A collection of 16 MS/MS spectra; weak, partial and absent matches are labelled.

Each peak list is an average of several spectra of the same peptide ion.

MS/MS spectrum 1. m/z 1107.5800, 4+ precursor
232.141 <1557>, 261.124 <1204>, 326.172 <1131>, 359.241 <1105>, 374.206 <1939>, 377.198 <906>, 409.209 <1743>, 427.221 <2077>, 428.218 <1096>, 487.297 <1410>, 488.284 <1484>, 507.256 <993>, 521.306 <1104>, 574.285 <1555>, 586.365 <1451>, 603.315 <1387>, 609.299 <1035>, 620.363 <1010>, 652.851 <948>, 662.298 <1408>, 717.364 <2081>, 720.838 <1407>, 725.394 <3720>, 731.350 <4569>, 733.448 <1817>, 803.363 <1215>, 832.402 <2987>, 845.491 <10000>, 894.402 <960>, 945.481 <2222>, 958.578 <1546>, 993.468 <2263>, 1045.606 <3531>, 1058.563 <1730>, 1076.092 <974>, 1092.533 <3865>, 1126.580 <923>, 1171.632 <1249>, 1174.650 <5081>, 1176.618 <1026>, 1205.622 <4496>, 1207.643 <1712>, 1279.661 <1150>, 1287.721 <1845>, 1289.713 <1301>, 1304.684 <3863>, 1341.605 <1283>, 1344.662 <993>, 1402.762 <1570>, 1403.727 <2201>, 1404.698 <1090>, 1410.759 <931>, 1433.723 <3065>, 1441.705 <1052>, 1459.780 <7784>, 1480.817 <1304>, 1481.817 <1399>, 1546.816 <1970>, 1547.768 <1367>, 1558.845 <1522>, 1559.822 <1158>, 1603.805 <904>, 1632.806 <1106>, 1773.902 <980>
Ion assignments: y2 (232.141), b3-H2O (326.172), b4-H2O (427.221), b4-H2O isotope (428.218), b5-H2O (574.285), y7 (725.394), y21(2+) (1076.092), y32(3+) (1126.580), y25(2+) (1289.713), y27(2+) (1410.759), b25(2+) (1433.723), b28-NH3(2+) (1559.822), y31(2+) (1632.806)
First choice: [Acetyl]-TVTTFSELELDESLLEALQDKGFTRPTAIQAAAIPPALDGR
Probability correct: 60%
Alternative assignments: something unlisted, 40%

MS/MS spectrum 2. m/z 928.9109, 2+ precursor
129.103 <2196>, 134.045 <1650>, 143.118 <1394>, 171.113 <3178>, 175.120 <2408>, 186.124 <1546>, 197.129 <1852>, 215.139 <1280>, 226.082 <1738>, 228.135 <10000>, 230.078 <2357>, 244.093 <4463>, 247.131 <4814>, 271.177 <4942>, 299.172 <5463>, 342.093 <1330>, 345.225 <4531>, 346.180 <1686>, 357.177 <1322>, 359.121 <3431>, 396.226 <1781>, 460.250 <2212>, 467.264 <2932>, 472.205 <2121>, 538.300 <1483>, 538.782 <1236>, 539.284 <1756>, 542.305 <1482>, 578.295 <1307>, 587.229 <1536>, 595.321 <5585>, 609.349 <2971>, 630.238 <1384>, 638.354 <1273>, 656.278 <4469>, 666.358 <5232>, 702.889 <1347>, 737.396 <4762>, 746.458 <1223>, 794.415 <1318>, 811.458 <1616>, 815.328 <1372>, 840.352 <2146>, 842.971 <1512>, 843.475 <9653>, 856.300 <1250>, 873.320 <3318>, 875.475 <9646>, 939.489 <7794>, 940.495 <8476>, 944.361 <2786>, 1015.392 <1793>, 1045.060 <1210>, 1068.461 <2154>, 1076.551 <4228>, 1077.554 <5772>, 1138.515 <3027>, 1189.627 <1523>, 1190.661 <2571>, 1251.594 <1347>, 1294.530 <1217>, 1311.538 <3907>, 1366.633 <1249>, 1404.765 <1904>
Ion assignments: y1 (134.045), a2 (143.118), b2 (171.113), b3 (228.135), y2 (247.131), a4 (271.177), b4 (299.172), b5 (396.226), b6 (467.264), b7-NH3 (578.295), b7 (595.321), a8 (638.354), b8 (666.358), b9 (737.396), b10 (794.415), b13 (1138.515), b14 (1251.594), b15 (1366.633)
First choice: VAGAPAQAAGNN[Deamidated]DLDN[Deamidated]ELD
Probability correct: 50%
Alternative assignments: VAGAPAQAAGN[Deamidated]NDLDN[Deamidated]ELD, 40%

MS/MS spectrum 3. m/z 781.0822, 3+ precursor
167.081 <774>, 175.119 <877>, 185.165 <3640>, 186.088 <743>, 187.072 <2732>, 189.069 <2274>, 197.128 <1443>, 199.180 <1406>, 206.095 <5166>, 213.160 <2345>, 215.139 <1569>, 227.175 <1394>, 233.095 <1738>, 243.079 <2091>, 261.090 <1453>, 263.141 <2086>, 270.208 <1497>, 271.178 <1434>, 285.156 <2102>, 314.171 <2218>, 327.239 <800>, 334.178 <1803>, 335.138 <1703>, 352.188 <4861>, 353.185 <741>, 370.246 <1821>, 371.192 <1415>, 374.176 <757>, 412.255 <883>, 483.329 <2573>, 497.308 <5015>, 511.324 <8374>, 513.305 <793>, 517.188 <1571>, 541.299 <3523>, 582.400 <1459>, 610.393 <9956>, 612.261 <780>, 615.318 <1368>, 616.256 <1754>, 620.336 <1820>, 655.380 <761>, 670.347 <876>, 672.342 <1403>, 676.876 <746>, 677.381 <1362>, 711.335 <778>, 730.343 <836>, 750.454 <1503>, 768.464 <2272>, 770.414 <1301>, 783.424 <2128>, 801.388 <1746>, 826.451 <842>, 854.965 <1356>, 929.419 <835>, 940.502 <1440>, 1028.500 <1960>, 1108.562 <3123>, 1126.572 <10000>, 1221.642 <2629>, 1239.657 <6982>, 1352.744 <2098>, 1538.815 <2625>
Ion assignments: a2 (185.165), internal-GGA (186.088), internal-GE (187.072), y2-H2O (189.069), internal-LL-CO (199.180), b2 (213.160), internal-LL (227.175), internal-EM-CO (233.095), internal-EM-H2O (243.079), internal-EM (261.090), internal-AIE (314.171), internal-IEM (374.176), a6 (483.329), b6 (511.324), a7 (582.400), b7 (610.393), y6-H2O (615.318), y7-H2O (672.342), b9-H2O (750.454), b9 (768.464), b11 (940.502), b13-H2O (1108.562), b13 (1126.572), b14-H2O (1221.642), b14 (1239.657), b15 (1352.744), b17 (1538.815)
First choice: VIGGAIVGTN[Deamidated]GGELLGEIGLAIEMG
Probability correct: 90%
Molecular formula: C102H173N25O35S | Cleavages seen: 9 of 24

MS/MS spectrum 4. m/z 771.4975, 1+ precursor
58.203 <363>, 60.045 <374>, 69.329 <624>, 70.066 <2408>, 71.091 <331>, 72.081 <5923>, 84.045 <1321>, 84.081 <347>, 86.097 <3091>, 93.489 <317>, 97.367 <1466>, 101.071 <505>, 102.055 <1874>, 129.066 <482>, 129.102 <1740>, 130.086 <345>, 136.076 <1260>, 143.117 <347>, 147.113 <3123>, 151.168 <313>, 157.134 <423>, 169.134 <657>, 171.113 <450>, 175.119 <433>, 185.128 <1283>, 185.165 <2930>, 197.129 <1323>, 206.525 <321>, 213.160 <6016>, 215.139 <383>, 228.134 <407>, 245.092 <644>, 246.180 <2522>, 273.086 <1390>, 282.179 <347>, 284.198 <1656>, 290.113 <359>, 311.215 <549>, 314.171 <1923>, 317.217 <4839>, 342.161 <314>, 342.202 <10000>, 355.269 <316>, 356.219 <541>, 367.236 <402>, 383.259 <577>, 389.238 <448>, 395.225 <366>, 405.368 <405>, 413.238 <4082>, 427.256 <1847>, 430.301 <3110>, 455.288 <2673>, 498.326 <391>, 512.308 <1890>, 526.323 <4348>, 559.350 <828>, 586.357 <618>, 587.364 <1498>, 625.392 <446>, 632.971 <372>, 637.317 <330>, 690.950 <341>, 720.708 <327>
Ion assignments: immonium V (72.081), immonium E-H2O (84.045), immonium K-NH3 (84.081), immonium L/I (86.097), immonium E (102.055), y1-H2O (129.102), internal-AV-CO (143.117), y1 (147.113), internal-IA-CO (157.134), internal-AV (171.113), internal-IA (185.128), a2 (185.165), b2 (213.160), y2 (246.180), internal-IAV (284.198), internal-EIA (314.171), y3 (317.217), b3 (342.202), internal-IEI (356.219), internal-EIAV (413.238), internal-IEIA (427.256), y4 (430.301), b4 (455.288), a5 (498.326), b5 (526.323), y5 (559.350), b6 (625.392)
First choice: VIEIAVK
Probability correct: 99%
Molecular formula: C36H66N8O10 | Cleavages seen: 5 of 6

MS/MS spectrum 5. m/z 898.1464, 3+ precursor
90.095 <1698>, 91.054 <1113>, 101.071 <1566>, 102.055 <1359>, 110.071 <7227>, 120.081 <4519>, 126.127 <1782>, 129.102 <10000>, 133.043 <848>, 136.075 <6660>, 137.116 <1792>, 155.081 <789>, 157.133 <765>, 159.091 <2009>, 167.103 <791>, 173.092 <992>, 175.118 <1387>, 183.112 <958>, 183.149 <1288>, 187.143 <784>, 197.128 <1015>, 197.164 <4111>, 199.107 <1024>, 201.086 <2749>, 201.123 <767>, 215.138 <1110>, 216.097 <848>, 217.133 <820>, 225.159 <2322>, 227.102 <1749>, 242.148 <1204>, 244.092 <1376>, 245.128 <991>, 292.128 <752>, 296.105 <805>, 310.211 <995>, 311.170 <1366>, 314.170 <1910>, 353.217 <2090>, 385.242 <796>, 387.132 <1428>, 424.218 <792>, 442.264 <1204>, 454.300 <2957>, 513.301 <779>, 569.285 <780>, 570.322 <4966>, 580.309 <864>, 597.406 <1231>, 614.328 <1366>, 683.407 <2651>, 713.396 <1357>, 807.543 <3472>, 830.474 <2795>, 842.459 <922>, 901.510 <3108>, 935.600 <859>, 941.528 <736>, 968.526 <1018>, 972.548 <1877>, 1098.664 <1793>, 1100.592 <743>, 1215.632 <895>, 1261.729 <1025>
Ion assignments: immonium Q (101.071), immonium E (102.055), immonium H (110.071), immonium F (120.081), immonium Y (136.075), y1 (175.118), internal-PLV (310.211), y5 (597.406), y7 (807.543), y8 (935.600), y9 (1098.664), y10 (1261.729)
First choice: VKNGENALAFYSHYYQPLPLVLR
Probability correct: 90%
Molecular formula: C127H190N32O33 | Cleavages seen: 6 of 22

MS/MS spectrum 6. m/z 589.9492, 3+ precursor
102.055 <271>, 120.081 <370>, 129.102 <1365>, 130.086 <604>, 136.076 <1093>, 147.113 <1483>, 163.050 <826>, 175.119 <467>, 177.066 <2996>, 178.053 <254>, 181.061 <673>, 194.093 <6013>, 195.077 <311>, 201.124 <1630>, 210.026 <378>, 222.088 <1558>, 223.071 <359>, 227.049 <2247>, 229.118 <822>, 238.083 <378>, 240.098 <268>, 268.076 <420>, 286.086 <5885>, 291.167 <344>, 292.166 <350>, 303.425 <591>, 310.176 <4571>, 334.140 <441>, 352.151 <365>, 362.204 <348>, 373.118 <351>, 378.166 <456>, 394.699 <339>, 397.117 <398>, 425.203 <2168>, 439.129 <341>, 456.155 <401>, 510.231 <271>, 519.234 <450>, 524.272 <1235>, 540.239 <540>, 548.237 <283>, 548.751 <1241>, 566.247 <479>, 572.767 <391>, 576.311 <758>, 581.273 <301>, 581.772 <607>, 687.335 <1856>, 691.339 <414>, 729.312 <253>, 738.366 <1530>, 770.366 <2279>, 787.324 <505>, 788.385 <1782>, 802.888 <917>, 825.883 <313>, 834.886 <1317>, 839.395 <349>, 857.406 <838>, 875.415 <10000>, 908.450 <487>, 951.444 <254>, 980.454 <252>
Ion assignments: immonium E (102.055), immonium Y (136.076), y1 (175.119), a2 (201.124), b2 (229.118), y7(2+) (394.699), y5 (576.311), y6 (691.339), y13-CH4SO(2+) (738.366), y13(2+) (770.366), y7 (788.385), y14-CH4SO(2+) (802.888), y14-H2O(2+) (825.883), y14(2+) (834.886), b8 (980.454)
First choice: VEGM[Oxidation]LRDYPDTQATR
Probability correct: 99%
Molecular formula: C73H118N22O27S | Cleavages seen: 6 of 14

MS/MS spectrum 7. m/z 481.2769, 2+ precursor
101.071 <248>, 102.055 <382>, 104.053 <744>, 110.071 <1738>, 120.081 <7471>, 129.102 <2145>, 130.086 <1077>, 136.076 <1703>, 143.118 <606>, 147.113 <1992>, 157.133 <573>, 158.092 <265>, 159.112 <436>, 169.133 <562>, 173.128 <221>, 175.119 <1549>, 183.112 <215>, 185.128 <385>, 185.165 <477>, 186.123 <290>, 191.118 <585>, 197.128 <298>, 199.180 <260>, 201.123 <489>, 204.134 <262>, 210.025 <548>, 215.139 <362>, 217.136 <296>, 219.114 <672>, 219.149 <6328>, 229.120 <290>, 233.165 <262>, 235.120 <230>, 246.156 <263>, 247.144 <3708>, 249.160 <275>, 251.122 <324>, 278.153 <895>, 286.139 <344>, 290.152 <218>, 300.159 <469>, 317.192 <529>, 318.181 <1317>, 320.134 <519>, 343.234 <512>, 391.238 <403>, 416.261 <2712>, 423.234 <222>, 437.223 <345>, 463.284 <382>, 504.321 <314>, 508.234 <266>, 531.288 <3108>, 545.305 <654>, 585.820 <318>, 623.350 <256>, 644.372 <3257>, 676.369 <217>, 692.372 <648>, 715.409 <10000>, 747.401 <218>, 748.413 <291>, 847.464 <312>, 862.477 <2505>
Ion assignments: immonium F (120.081), internal-AL-CO (157.133), y1-NH3 (158.092), y1 (175.119), internal-AL (185.128), internal-FA-CO (191.118), internal-LD-CO (201.123), internal-FA (219.114), a2 (219.149), internal-LD (229.120), y2 (246.156), b2 (247.144), internal-DVA (286.139), internal-ALD (300.159), y3 (317.192), b3 (318.181), y4 (416.261), y8-NH3(2+) (423.234), y5 (531.288), y6 (644.372), y7 (715.409), y8 (862.477)
First choice: VFALDVAAR
Probability correct: 99%
Molecular formula: C44H72N12O12 | Cleavages seen: 8 of 8

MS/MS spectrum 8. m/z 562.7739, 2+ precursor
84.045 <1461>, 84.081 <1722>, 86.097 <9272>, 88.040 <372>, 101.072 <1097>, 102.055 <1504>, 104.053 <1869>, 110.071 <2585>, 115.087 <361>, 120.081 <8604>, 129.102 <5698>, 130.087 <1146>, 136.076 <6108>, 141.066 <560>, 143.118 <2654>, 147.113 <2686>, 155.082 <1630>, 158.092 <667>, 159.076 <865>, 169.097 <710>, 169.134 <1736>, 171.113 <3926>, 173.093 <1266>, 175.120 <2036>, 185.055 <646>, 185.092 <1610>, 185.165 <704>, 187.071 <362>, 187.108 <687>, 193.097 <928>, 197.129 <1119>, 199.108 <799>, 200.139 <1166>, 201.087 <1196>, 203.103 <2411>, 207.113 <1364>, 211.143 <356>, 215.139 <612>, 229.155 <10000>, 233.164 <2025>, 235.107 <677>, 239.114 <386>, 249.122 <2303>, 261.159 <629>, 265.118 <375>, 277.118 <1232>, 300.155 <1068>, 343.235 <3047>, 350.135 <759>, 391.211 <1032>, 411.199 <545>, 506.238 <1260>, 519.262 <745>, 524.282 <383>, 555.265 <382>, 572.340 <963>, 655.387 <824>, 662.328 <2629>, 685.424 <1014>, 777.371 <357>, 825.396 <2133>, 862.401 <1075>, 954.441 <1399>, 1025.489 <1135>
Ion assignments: immonium E-H2O (84.045), immonium L/I (86.097), immonium D (88.040), immonium E (102.055), immonium Y (136.076), a2 (143.118), y1-NH3 (158.092), b2 (171.113), y1 (175.120), b3 (300.155), internal-EYG (350.135), y3 (391.211), y4 (506.238), y6 (662.328), y7 (825.396), y8 (954.441), y9 (1025.489)
First choice: VAEYGVDCLR
Probability correct: 99%
Molecular formula: C48H77N13O16S | Cleavages seen: 7 of 9

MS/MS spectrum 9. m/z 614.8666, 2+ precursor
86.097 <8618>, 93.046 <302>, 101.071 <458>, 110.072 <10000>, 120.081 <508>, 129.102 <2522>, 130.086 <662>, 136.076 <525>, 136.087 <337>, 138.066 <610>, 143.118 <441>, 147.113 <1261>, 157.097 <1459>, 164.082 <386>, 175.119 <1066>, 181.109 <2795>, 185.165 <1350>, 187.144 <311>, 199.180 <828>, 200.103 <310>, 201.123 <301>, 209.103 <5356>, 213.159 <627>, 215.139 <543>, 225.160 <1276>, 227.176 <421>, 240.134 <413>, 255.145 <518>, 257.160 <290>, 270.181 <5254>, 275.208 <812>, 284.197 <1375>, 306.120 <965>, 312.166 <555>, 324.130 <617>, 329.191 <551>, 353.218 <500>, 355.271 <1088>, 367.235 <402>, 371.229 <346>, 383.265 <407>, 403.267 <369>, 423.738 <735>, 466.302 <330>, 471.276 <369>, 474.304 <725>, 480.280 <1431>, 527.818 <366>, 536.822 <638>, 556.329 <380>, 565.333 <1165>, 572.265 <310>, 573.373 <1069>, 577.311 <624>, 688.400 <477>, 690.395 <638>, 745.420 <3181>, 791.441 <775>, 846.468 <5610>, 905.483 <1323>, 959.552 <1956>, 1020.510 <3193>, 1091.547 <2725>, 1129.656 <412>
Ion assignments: immonium L/I (86.097), immonium Q (101.071), a2 (129.102), y1-NH3 (130.086), y1 (147.113), b2 (157.097), internal-LT-CO (187.144), internal-LL-CO (199.180), internal-AQ (200.103), internal-LT (215.139), internal-LL (227.176), internal-QK (257.160), b3 (270.181), y2 (275.208), internal-GLL (284.197), a4 (355.271), b4 (383.265), y3 (403.267), y8(2+) (423.738), b5-H2O (466.302), y9-H2O(2+) (471.276), y4 (474.304), y9(2+) (480.280), y10-H2O(2+) (527.818), y10(2+) (536.822), y11(2+) (565.333), y5 (573.373), y6 (688.400), y7 (745.420), y8 (846.468), y9 (959.552), y11 (1129.656)
First choice: VGLLTGDVAQKK
Probability correct: 99%
Molecular formula: C54H97N15O17 | Cleavages seen: 11 of 11

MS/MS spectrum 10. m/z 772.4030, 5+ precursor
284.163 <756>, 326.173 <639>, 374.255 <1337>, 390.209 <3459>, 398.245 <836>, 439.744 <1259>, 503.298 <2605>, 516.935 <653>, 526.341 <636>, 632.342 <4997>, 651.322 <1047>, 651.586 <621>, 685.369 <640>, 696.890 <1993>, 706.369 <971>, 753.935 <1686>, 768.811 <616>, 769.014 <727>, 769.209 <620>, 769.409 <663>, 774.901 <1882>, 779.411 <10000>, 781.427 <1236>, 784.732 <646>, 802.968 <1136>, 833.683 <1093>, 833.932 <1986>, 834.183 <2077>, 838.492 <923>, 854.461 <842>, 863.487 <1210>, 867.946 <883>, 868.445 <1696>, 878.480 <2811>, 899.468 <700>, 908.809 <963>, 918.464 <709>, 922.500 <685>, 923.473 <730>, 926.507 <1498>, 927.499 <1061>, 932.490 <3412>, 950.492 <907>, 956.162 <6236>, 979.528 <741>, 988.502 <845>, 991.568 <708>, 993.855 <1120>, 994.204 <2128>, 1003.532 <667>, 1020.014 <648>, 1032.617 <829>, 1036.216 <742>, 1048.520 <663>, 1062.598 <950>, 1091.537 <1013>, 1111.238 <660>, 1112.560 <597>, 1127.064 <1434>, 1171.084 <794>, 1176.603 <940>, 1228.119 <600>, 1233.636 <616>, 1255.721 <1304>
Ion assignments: internal-PEV (326.173), y3 (374.255), y6(2+) (390.209), y7(2+) (439.744), y4 (503.298), y13(3+) (516.935), y5 (632.342), y12(2+) (706.369), b14(2+) (753.935), precursor-H2O(5+) (768.811), precursor-H2O(5+) isotope (769.014), precursor-H2O(5+) 2nd isotope (769.209), precursor-H2O(5+) 3rd isotope (769.409), y13(2+) (774.901), y6 (779.411), y21(3+) (784.732), y14(2+) (867.946), y14(2+) isotope (868.445), y7 (878.480), y15(2+) (918.464), y8 (991.568), b20-NH3(2+) (1003.532), y9 (1062.598), y19(2+) (1091.537), y30(3+) (1111.238), y20(2+) (1127.064), y21(2+) (1176.603)
First choice: VALN[Deamidated]KPEVAGLYHLVASGTTTWHDYAALVFEEARK
Probability correct: 90%
Molecular formula: C177H269N45O52 | Cleavages seen: 15 of 34

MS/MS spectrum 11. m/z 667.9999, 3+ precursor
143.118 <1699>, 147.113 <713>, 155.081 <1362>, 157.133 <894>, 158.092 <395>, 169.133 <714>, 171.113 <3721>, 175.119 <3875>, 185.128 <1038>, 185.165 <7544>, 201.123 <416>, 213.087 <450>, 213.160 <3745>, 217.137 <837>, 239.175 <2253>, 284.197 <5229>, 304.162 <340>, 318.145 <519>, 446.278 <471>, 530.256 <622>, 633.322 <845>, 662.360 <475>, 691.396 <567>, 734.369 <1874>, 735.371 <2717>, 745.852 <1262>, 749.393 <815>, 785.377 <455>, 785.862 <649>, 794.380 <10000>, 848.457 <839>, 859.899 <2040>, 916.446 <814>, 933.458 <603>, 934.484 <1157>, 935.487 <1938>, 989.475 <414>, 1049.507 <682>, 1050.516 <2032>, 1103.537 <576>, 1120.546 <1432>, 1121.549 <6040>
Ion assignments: a2 (143.118), internal-PG (155.081), internal-AI-CO (157.133), y1-NH3 (158.092), b2 (171.113), y1 (175.119), internal-AI (185.128), b3 (284.197), internal-GFV (304.162), internal-PGY (318.145), y6 (691.396), y13(2+) (745.852), y14-H2O(2+) (785.377), y14-NH3(2+) (785.862), y14(2+) (794.380), y15(2+) (859.899), y16(2+) (916.446), y9-NH3 (989.475)
First choice: VAIMPGYTYGEEGRGFVR
Probability correct: 90%
Molecular formula: C90H136N24O26S | Cleavages seen: 6 of 17

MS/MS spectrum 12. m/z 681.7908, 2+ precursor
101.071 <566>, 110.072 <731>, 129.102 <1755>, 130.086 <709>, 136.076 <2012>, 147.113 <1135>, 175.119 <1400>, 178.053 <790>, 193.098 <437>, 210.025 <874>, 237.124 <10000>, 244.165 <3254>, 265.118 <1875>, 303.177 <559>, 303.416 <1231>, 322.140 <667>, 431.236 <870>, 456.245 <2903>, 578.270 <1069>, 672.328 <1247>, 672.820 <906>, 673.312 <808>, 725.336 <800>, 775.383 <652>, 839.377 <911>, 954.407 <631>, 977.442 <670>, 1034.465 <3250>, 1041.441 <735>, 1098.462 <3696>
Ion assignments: immonium Q (101.071), immonium Y (136.076), y1 (175.119), a2 (237.124), b2 (265.118), y2 (303.177), b3 (322.140), y3 (431.236), y4 (578.270), y5 (725.336), y6-CH4SO (775.383), y6 (839.377), y7 (954.407), y8-CH4SO (977.442), y9-CH4SO (1034.465), y8 (1041.441), y9 (1098.462)
First choice: TYGSDNFM[Oxidation]QQR
Probability correct: 99%
Molecular formula: C56H83N17O21S | Cleavages seen: 9 of 10

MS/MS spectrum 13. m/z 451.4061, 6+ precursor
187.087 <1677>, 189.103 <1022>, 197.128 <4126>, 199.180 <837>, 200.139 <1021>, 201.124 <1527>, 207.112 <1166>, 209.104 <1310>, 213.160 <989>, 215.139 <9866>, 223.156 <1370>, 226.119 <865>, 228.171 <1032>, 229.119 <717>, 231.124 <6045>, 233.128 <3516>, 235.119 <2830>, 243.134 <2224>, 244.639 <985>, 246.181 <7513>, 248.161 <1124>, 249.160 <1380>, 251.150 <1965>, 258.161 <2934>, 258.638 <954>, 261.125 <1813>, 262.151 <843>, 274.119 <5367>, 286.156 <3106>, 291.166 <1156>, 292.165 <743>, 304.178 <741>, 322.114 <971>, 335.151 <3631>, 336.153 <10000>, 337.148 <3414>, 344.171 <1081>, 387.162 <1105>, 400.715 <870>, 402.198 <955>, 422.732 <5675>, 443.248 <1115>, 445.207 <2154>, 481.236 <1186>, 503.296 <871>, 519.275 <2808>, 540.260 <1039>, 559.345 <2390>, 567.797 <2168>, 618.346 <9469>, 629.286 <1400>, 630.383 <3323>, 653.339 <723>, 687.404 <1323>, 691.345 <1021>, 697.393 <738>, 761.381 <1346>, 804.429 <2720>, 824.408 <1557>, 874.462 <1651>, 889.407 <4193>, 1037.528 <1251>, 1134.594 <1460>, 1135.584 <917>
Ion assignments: b2 (213.160), y2-H2O (228.171), y2 (246.181), y7(3+) (292.165), y8(2+) (519.275), y9(2+) (567.797), b18(3+) (691.345), y6 (761.381), y7 (874.462), y8 (1037.528), y9 (1134.594), y9 isotope (1135.584)
First choice: VIGHLAHGNLEYKHPYLEDRDVK
Probability correct: 90%
Molecular formula: C122H187N35O35 | Cleavages seen: 7 of 22

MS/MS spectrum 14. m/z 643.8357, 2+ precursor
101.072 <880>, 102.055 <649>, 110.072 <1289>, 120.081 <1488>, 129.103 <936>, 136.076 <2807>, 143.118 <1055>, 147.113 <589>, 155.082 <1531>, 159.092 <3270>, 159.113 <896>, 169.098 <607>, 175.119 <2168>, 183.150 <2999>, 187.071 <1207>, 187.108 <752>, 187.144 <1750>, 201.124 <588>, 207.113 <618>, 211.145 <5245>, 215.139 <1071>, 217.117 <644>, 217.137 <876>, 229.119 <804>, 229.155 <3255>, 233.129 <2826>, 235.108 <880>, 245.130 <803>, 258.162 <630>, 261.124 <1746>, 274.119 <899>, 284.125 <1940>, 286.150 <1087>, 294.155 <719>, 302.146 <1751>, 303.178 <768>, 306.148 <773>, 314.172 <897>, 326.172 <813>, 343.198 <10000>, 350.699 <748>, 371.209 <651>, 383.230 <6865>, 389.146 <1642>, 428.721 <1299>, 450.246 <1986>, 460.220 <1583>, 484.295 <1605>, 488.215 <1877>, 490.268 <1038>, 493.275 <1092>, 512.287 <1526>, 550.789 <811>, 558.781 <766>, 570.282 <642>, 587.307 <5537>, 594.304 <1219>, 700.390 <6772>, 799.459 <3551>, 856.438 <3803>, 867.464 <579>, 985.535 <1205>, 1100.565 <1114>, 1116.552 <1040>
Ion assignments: immonium Q (101.072), immonium H (110.072), immonium F (120.081), immonium W (159.092), a2 (159.113), b2-H2O (169.098), y1 (175.119), b2 (187.108), b3-H2O (284.125), y2-NH3 (286.150), y2 (303.178), y5(2+) (350.699), internal-SDW (389.146), y3 (450.246), a4 (460.220), b4 (488.215), y7(2+) (493.275), y8(2+) (550.789), y4-NH3 (570.282), y4 (587.307), y9(2+) (594.304), y6 (799.459), y7 (985.535), y8 (1100.565)
First choice: VSDWVIHFQR
Probability correct: 99%
Molecular formula: C60H87N17O15 | Cleavages seen: 9 of 9

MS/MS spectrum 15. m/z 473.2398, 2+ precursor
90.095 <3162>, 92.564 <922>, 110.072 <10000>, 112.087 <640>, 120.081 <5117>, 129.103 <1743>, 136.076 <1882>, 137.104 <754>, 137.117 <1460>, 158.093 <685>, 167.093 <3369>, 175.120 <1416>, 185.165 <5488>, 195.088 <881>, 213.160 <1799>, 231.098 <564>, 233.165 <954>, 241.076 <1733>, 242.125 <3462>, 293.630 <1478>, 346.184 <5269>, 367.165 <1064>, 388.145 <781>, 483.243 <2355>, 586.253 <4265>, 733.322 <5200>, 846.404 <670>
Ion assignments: immonium H (110.072), immonium R-NH3 (112.087), immonium F (120.081), y1-NH3 (158.093), internal-HG-CO (167.093), y1 (175.120), a2 (185.165), internal-HG (195.088), b2 (213.160), internal-CH (241.076), y5(2+) (242.125), y6(2+) (293.630), y4 (346.184), y7(2+) (367.165), internal-FCH (388.145), y5 (483.243), y6 (586.253), y7 (733.322), y8 (846.404)
First choice: VLFCHGGGR
Probability correct: 99%
Molecular formula: C41H64N14O10S | Cleavages seen: 6 of 8

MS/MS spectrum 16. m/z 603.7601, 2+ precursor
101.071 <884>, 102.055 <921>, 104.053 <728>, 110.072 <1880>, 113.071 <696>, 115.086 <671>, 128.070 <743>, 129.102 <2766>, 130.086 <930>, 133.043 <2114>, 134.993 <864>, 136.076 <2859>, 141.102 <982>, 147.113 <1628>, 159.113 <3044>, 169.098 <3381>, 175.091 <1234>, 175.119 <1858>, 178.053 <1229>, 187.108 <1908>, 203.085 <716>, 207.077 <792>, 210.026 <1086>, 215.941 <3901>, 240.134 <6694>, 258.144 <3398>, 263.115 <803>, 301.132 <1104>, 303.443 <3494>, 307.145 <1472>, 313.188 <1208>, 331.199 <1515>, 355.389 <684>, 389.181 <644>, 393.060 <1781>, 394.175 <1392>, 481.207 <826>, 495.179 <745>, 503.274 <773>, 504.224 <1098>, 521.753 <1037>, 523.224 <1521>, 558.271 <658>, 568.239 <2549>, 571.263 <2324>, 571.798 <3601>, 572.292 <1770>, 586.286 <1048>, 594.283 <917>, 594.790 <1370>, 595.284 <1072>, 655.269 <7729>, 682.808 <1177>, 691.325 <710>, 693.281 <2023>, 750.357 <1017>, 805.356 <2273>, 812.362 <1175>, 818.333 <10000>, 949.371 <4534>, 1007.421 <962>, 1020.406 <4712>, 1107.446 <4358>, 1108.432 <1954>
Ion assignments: immonium M (104.053), y1-H2O (129.102), y1-NH3 (130.086), immonium C(cam) (133.043), immonium Y (136.076), y1 (147.113), a2 (159.113), b2-H2O (169.098), internal-AM-CO (175.091), b2 (187.108), internal-AM (203.085), b3-H2O (240.134), b3 (258.144), y2 (307.145), b4 (389.181), y3 (394.175), y4 (481.207), y5 (568.239), y6 (655.269), y7 (818.333), y8 (949.371), y9 (1020.406), y10 (1107.446), y10 isotope (1108.432)
First choice: VSAMYSSSSC[Carbamidomethyl]K
Probability correct: 99%
Molecular formula: C48H79N13O19S2 | Cleavages seen: 10 of 10

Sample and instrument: Species of origin: Escherichia coli. Fragmentation was carried out by HCD.